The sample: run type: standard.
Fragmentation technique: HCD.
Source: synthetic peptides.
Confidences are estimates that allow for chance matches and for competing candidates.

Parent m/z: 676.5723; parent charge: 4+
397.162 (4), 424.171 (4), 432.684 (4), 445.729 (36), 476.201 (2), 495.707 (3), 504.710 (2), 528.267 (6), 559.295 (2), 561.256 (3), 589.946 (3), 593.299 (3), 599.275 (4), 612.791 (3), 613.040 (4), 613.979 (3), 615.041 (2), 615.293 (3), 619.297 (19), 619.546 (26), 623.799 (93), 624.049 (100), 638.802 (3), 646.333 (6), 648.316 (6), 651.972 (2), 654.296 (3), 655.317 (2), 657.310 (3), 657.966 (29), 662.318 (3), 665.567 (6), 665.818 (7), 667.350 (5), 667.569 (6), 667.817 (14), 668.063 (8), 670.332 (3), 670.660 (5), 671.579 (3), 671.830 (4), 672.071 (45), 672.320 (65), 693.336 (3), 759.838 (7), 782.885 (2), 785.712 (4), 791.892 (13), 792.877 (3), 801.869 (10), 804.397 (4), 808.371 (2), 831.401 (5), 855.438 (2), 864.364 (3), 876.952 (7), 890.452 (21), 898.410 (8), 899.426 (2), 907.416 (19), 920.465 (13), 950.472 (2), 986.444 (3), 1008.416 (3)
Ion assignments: 559.295 (y4); 646.333 (y5); 890.452 (y7); 445.729 (y7(2+)); 593.299 (y10(2+)); 791.892 (y13(2+)); 528.267 (y13(3+)); 876.952 (y15(2+)); 920.465 (y16(2+)); 613.979 (y16(3+)); 785.712 (y22(3+)); 831.401 (y23(3+)); 623.799 (y23(4+)); 397.162 (b8(2+)); 864.364 (b9); 432.684 (b9(2+)); 476.201 (b10(2+)); 1008.416 (b11); 504.710 (b11(2+)); 561.256 (b12(2+)); 759.838 (b15(2+)); 808.371 (b16(2+)); 907.416 (b18(2+)); 782.885 (y13-18(2+)); 424.171 (b9-17(2+)); 495.707 (b11-18(2+)); 898.410 (b18-18(2+)); 672.071 (precursor-18(4+)); 672.320 (precursor-17(4+)); 693.336 (internal PHYPPT); 624.049 (y23(4+) M+1)
Best candidate: NPHSEGNGASGLPHYPPTPFSFHQK
Match probability: 99%
Other contenders: nothing close
Mods: none
Monoisotopic mass: 2702.2626 Da
Explained intensity: 71%
Cleavages seen: 12 of 24
Measured neutral mass: 2702.260 Da
Stretches of unproven order: N1-P2, S4-G8, P13-Y15, P17-T18, P19-F20, F22-K25